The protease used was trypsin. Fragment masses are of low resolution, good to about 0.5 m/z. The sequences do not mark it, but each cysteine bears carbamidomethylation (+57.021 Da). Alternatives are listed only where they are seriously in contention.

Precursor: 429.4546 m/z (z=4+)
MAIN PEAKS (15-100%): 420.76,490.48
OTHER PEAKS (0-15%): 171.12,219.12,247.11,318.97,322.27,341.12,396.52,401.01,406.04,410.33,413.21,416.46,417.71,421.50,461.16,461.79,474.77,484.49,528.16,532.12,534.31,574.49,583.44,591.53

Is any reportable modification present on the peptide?
No modifications to list.

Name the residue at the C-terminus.
R, that is, arginine.

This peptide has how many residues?
Number of residues: 14.

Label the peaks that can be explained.
y12^3 at 490.48; y13^3 +M at 534.31; b2 +DM at 247.11

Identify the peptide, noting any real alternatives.
DMSSEMLKPMKDFR (0.99)

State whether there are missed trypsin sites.
Missed cleavage count: 1; located after K11.

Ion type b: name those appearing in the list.
b2.